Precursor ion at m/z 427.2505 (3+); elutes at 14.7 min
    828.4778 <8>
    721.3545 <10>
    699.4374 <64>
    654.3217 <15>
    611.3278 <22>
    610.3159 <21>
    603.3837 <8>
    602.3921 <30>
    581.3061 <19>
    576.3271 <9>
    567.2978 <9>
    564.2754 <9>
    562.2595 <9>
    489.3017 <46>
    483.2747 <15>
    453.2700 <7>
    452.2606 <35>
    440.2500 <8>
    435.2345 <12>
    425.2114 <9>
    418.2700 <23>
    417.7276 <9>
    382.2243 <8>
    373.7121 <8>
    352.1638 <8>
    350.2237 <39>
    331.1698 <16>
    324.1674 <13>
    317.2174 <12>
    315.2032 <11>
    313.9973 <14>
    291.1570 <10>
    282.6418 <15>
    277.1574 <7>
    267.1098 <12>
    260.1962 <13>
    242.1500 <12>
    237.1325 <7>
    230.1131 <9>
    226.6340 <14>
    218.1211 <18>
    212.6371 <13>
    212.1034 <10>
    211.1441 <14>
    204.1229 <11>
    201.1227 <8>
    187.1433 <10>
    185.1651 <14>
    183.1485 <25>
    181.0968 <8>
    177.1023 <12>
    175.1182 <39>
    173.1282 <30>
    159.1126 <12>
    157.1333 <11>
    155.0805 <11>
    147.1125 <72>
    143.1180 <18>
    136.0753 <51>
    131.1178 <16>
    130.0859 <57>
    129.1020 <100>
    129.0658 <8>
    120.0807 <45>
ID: KSVHEPLATGIK, 99%
Calculated mass: 1278.7296 Da
Share of listed intensity explained: 62%
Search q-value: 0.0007
Neutral mass: 1278.730 Da
Explained peaks: 129.10 -> y1-18, 130.09 -> y1-17, 147.11 -> y1, 159.11 -> y3^2, 183.15 -> int PL-28, 201.12 -> y4-17^2, 211.14 -> int PL, 212.10 -> int ATG-18, 218.12 -> b4-17^2, 226.63 -> b4^2, 230.11 -> int ATG, 237.13 -> int VH, 260.20 -> y2, 267.11 -> int HE, 282.64 -> b5-17^2, 291.16 -> b5^2, 315.20 -> b3, 317.22 -> y3, 324.17 -> int SVH, 331.17 -> b6-17^2, 350.22 -> y7^2, 418.27 -> y4, 435.23 -> b4-17, 440.25 -> int PLATG, 452.26 -> b4, 483.27 -> y9^2, 489.30 -> y5, 564.28 -> b5-17, 576.33 -> y11^2, 581.31 -> b5, 602.39 -> y6, 699.44 -> y7, 828.48 -> y8

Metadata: The sample: material: tomb wall material. Proteolysis was carried out with trypsin. The spectra were recorded on Orbitrap Exploris 480.